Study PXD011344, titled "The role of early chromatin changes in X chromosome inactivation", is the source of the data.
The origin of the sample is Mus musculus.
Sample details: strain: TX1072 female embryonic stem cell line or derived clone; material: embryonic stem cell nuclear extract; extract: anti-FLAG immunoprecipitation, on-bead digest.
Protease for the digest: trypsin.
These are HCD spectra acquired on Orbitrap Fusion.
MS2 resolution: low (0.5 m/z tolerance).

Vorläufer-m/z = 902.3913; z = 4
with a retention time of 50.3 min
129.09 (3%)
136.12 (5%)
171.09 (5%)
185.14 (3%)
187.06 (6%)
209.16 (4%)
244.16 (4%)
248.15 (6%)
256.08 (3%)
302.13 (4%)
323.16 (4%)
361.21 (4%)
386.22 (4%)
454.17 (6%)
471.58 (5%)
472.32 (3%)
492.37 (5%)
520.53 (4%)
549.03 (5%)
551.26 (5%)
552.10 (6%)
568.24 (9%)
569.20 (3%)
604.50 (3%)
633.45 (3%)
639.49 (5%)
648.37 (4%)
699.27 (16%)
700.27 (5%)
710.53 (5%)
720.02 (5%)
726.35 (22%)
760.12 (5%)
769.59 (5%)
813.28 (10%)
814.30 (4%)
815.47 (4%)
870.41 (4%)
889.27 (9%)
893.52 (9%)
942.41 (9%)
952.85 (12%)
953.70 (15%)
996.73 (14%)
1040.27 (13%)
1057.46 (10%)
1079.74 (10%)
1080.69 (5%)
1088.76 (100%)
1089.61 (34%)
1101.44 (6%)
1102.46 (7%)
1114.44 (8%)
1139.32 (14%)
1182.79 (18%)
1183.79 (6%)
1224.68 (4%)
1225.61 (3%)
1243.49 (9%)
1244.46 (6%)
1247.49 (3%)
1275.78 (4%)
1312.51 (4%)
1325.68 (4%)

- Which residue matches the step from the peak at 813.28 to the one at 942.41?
  The gap amounts to 129.13; the matching residue is glutamate (E) at residue mass 129.04.

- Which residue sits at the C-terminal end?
  K, that is, lysine.

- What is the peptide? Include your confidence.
  * HANMNMNEDGESTPSSPSEEHTATDNIAFMITK [almost certain]

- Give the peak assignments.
  y20++ (1088.76), y20+++ (726.35), y22++ (1182.79), b6 (699.27), y21++ (1139.32), y18++ (996.73), y19++ (1040.27), y17++ (952.85), b7 (813.28), b9 (1057.46), y20-H2O++ (1079.74), b8 (942.41), b11 (1243.49), b5 (568.24), y25+++ (889.27), b10 (1114.44), b4 (454.17), b11 isotope (1244.46), y2 (248.15), y5 (639.49), y6 (710.53), b6 isotope (700.27), b5-NH3 (551.26), y4 (492.37), y11 (1224.68), b2 (209.16), b7 isotope (814.30), y24++ (1275.78), b3 (323.16), y12 (1325.68), b12-H2O (1312.51), y3 (361.21), y11 isotope (1225.61), b5 isotope (569.20), y1-H2O (129.09)

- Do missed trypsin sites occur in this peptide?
  Zero.

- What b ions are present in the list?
  b2, b3, b4, b5, b6, b7, b8, b9, b10 and b11.

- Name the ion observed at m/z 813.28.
  What appears at m/z 813.28 is b7, namely the first 7 residues (HANMNMN), charge 1+.